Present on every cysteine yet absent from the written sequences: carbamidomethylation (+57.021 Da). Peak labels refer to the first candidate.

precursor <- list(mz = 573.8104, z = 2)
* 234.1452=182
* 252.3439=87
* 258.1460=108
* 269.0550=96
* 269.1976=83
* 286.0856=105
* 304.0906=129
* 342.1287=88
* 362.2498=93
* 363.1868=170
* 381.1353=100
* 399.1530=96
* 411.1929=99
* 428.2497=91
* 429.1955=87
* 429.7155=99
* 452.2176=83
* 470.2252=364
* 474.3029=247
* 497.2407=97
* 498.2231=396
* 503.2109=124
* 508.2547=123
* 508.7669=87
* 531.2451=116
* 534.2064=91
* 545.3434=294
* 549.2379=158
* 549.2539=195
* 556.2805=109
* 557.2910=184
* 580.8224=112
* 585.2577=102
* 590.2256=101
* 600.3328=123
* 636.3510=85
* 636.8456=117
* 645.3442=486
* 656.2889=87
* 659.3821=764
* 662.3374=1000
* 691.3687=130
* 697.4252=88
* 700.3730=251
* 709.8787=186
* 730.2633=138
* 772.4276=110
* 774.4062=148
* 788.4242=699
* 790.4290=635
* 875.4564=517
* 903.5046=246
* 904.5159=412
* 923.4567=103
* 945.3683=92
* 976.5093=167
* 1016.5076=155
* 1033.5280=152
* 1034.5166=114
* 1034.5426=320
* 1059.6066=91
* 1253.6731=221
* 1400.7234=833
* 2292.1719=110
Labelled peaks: 474.30 (y4); 545.34 (y5 +A); 659.38 (y6 +N); 788.42 (y7 +E); 875.46 (y8 +S); 976.51 (y9 +T); 1033.53 (y10 +G); 429.72 (y8-17^2+); 1016.51 (y10-17); 470.23 (b5-18); 656.29 (b7-17)
Call: LGTSENALSVR, probability 0.99
Mods: none | Elemental formula: C47H83N15O18 | Mass error: +1.9 ppm | Explained intensity: 27% | Backbone bonds with an ion: 7 of 10 | Measured neutral mass: 1145.606 Da

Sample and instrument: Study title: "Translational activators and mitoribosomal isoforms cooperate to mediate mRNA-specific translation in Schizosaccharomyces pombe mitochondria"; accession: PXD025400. organism=Schizosaccharomyces pombe 927. The sample: material: mitochondria; extract: anti-cMyc immunoprecipitate. The enzyme used for digestion was trypsin. Instrument | timsTOF Pro.